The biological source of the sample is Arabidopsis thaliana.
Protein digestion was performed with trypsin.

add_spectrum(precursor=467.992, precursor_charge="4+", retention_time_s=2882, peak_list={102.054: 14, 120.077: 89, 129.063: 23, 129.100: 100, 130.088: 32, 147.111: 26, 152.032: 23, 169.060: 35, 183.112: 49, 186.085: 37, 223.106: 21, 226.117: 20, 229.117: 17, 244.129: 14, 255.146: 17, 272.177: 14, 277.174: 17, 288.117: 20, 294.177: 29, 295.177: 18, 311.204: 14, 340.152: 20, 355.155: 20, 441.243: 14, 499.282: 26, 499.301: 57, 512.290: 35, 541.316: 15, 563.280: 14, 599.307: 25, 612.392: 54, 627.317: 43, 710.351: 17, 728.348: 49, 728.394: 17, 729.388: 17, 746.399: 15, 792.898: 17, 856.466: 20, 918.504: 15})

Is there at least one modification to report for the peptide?
No.

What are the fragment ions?
y1-H2O at 129.100 | Imm-F at 120.077 | y6 at 728.348 | y5 at 627.317 | b2 at 186.085 | y4 at 512.290 | b2-NH3 at 169.060 | y1-NH3 at 130.088 | y2 at 294.177 | y1 at 147.111 | internal TDA at 288.117 | y7 at 856.466 | y6-H2O at 710.351 | y14^2+ at 792.898 | Imm-E at 102.054 | y3 at 441.243

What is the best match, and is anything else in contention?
{"GQVEEDKGGIKTDAFFK": "99%"}

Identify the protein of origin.
Monodehydroascorbate reductase 1, peroxisomal (MDAR1, Q9LFA3), residues 270 to 286; the same sequence is also encoded elsewhere (other genes: 1).